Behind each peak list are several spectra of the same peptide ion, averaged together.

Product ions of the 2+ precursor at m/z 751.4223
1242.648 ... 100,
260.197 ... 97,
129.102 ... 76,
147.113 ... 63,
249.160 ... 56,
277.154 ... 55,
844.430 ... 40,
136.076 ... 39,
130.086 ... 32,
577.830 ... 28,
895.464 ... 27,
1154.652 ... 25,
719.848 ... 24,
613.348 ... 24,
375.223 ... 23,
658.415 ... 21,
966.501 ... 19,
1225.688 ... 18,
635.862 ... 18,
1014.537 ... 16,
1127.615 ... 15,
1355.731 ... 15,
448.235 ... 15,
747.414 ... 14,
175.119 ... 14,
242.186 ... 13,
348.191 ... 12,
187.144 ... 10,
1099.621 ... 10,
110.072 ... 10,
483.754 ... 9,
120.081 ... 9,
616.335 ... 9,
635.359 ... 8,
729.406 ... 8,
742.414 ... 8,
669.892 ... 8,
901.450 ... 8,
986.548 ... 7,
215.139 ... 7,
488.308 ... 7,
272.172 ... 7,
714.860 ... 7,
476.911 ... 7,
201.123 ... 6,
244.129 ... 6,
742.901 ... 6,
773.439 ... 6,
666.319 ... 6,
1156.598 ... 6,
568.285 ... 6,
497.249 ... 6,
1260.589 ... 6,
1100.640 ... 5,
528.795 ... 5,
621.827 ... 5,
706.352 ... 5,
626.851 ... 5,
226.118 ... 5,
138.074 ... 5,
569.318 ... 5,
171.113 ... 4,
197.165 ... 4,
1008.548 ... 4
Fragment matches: {"y1-H2O": 129.102, "y1-NH3": 130.086, "immonium Y": 136.076, "y1": 147.113, "internal GI": 171.113, "internal PQ": 226.118, "y2-H2O": 242.186, "a2": 249.160, "y2": 260.197, "b2": 277.154, "b3": 348.191, "y3": 375.223, "y4": 488.308, "internal PQRN[Deamidated]": 497.249, "y10-NH3²⁺": 569.318, "y10²⁺": 577.830, "y11²⁺": 613.348, "b11²⁺": 621.827, "y6": 658.415, "y12²⁺": 669.892, "b6": 729.406, "precursor-H2O²⁺": 742.414, "precursor-NH3²⁺": 742.901, "y7": 773.439, "b7": 844.430, "b8": 901.450, "a9": 986.548, "b9": 1014.537, "a10": 1099.621, "a10+i": 1100.640, "b10": 1127.615, "y10": 1154.652, "y11": 1225.688, "b11": 1242.648, "b12": 1355.731}
What it could be:
- YLAPQRN[Deamidated]GIIDLK, 0.99
Monoisotopic mass: 1500.8300 Da | Protein match: Cysteine desulfurase IscS (iscS, P0A6B7) | Position in protein: 123-135 | Protein's organism: Escherichia coli | Stretches of unproven order: P4-R6

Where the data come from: The analysed material came from Escherichia coli. The spectra were recorded with HCD fragmentation.